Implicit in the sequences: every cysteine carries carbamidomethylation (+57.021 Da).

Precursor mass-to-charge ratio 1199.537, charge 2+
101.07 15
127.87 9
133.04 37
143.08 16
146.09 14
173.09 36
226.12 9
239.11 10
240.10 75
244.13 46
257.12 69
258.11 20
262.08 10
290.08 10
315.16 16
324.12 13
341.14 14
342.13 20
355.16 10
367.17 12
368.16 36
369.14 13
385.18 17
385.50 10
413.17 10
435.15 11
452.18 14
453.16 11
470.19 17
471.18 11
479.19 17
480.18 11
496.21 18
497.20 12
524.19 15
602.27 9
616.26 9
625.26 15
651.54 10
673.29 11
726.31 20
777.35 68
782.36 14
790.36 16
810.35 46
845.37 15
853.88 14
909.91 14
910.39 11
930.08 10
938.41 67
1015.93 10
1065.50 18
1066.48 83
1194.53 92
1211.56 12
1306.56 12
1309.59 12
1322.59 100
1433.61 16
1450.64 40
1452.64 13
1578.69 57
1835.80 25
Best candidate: AACEQLHQQQQQQQEETAAAT [99%]
Chemical formula: C95H152N32O39S
Calculated mass: 2397.0615 Da
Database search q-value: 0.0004
Organism: Homo sapiens
Specificity: one end was not made by the enzyme
Order taken from the database: C3-L6, E16-T21
Ions assigned:
b2: 143.08
b6: 673.29
b7: 810.35
b8: 938.41
b9: 1066.48
b10: 1194.53
b11: 1322.59
b12: 1450.64
b13: 1578.69
b14++: 853.88
b15: 1835.80
y2-H2O: 173.09
y3-H2O: 244.13
y4-H2O: 315.16
b12-NH3: 1433.61
b14-NH3++: 845.37
b15-NH3++: 909.91
a7: 782.36
int EQ-H2O: 240.10
int QQ: 257.12
int EQ: 258.11
int CE-CO: 262.08
int CE: 290.08
int QQQ: 385.18
imm Q: 101.07
imm C(cam): 133.04

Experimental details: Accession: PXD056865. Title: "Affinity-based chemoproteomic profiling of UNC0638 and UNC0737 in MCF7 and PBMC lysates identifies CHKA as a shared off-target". The sample is from Homo sapiens. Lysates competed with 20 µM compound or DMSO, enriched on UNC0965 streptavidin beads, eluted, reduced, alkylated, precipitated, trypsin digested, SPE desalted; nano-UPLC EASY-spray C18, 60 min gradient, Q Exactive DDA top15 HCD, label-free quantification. Sample conditions: strain: peripheral blood mononuclear cells; material: whole cell lysate; extract: affinity pull-down on immobilised UNC0965 (biotinylated UNC0638). The peptides come from proteins digested with trypsin. Spectra from Q Exactive. Fragments with a clear isotope pattern were recalculated as singly charged ions.